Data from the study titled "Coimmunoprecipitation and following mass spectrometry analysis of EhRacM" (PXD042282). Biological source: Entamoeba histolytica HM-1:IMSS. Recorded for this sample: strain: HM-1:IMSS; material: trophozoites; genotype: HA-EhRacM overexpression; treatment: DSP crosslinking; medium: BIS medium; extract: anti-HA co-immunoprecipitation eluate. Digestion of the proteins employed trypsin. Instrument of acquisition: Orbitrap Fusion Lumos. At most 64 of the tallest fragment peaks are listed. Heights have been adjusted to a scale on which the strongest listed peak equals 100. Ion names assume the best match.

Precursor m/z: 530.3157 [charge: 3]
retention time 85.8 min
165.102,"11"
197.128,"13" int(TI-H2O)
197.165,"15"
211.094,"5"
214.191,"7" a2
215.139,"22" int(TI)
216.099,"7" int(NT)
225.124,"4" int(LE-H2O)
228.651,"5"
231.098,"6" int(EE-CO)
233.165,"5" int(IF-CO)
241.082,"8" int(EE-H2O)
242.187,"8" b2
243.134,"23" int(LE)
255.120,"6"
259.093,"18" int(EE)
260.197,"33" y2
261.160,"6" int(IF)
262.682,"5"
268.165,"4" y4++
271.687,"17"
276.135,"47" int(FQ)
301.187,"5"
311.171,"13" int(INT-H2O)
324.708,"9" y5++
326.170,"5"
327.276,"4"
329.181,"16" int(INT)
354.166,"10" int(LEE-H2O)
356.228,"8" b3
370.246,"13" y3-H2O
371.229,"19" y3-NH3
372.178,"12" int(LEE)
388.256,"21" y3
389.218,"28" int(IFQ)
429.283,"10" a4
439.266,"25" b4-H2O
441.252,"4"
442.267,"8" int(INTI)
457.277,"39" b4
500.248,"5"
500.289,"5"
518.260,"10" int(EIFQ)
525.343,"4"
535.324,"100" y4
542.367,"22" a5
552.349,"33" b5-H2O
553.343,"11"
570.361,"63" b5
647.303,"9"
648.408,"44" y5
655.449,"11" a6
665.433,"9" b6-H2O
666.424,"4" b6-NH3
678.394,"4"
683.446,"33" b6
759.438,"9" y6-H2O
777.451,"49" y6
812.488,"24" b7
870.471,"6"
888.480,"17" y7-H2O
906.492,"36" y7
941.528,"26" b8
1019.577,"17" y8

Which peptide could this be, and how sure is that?
- KINTILEEIFQIK (prob. 99%)

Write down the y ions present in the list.
y2, y3, y4, y5, y6, y7 and y8.

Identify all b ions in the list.
b2, b3, b4, b5, b6, b7 and b8.